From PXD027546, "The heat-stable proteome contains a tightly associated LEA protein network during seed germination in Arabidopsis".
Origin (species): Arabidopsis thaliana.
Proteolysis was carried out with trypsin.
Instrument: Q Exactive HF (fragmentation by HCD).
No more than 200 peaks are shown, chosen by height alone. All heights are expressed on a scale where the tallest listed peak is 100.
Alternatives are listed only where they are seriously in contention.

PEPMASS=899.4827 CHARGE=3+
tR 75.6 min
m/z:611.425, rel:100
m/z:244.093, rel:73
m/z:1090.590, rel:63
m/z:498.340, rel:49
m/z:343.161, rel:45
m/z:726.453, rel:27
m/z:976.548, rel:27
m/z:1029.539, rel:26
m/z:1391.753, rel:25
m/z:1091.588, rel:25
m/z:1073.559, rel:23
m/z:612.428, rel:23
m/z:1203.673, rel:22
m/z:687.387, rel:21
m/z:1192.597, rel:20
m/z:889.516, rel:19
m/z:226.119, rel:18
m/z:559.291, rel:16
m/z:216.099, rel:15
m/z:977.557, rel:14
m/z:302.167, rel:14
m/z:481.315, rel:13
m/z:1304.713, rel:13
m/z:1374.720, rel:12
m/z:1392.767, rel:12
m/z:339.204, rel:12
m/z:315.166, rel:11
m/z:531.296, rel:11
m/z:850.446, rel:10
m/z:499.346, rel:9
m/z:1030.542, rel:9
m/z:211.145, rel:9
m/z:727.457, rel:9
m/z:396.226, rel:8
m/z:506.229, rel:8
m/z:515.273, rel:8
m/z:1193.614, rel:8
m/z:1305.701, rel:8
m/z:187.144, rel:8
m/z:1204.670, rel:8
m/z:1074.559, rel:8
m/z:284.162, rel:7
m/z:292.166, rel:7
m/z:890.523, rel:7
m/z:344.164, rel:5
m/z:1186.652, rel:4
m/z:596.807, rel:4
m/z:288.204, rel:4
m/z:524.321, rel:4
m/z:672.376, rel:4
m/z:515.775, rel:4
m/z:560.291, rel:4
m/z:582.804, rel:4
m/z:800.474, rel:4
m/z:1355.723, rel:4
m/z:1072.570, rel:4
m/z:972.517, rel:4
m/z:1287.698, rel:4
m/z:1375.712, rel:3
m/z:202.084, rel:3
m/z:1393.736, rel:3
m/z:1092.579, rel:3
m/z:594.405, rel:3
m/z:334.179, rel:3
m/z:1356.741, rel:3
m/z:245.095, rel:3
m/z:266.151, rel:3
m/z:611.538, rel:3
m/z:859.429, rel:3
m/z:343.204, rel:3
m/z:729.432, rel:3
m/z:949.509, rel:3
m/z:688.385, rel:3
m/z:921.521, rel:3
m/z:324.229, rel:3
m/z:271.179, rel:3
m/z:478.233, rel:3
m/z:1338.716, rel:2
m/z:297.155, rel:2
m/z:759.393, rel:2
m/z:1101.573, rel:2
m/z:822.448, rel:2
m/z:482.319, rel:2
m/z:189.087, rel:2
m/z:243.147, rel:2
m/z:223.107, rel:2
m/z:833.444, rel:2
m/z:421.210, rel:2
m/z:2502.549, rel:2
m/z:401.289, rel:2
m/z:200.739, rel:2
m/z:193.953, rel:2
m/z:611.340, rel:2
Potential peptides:
1) [Carbamidomethyl]-ADVYKPQLGYISTLNSYDLPILR | 70%
Explained peaks:
189.087: ST internal
202.084: NS internal
211.145: LP internal
216.099: a2
226.119: PQ internal
244.093: b2
245.095: b2 13C
271.179: y2-NH3
288.204: y2
292.166: YK internal
315.166: a3
324.229: LPI internal
334.179: LGY internal
339.204: PQL internal
343.161: b3
344.164: b3 13C
396.226: PQLG internal
401.289: y3
421.210: b7-H2O^2
478.233: a4
481.315: y4-NH3
482.319: y4-NH3 13C
498.340: y4
499.346: y4 13C
506.229: b4
515.273: b9^2
515.775: b9^2 13C
559.291: PQLGY internal
560.291: PQLGY internal 13C
596.807: b10^2
611.425: y5
612.428: y5 13C
672.376: PQLGYI internal
726.453: y6
727.457: y6 13C
859.429: b7
889.516: y7
890.523: y7 13C
972.517: b8
976.548: y8
977.557: y8 13C
1029.539: b9
1030.542: b9 13C
1072.570: y9-H2O
1073.559: y9-NH3
1074.559: y9-NH3 13C
1090.590: y9
1091.588: y9 13C
1186.652: y10-NH3
1192.597: b10
1203.673: y10
1204.670: y10 13C
1304.713: y11
1391.753: y12
1392.767: y12 13C